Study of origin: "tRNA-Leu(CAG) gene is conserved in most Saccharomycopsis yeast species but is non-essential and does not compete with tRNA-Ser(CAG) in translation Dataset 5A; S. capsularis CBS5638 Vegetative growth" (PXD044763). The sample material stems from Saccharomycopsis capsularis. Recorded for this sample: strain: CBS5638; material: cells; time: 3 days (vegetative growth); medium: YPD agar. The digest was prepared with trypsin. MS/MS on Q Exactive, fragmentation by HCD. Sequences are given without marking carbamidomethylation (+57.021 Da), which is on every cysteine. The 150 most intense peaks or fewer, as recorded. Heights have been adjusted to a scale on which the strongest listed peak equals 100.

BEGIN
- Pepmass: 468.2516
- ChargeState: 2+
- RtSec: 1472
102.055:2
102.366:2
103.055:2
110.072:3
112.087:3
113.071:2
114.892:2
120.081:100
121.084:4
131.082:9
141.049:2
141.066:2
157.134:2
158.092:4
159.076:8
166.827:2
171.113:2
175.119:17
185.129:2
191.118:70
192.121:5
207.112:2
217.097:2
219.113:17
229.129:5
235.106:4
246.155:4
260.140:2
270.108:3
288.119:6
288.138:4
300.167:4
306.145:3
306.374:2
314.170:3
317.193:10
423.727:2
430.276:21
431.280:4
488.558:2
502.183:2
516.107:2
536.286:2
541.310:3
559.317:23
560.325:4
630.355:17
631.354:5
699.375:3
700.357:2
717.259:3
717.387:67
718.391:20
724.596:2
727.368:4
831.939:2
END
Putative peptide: AFSAELAAR (0.99)
Modifications: none
Elemental formula: C41H66N12O13
Error: +1.5 ppm
Share of listed intensity explained: 92%
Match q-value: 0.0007
Measured neutral mass: 934.489 Da
Fragment ions: E immonium at 102.055; R-NH3 immonium at 112.087; F immonium at 120.081; F immonium 13C at 121.084; internal SA-CO at 131.082; internal SA-H2O at 141.066; internal LA-CO at 157.134; y1-NH3+ at 158.092; internal SA at 159.076; y1+ at 175.119; internal LA at 185.129; a2+ at 191.118; a2+ 13C at 192.121; internal FS-CO at 207.112; internal FS-H2O at 217.097; b2+ at 219.113; y2-NH3+ at 229.129; internal FS at 235.106; y2+ at 246.155; internal SAE-H2O at 270.108; internal SAE at 288.119; y3-NH3+ at 300.167; b3+ at 306.145; internal AEL at 314.170; y3+ at 317.193; y8-H2O++ at 423.727; y4+ at 430.276; y4+ 13C at 431.280; y5-H2O+ at 541.310; y5+ at 559.317; y5+ 13C at 560.325; y6+ at 630.355; y6+ 13C at 631.354; y7-H2O+ at 699.375; y7-NH3+ at 700.357; y7+ at 717.387; y7+ 13C at 718.391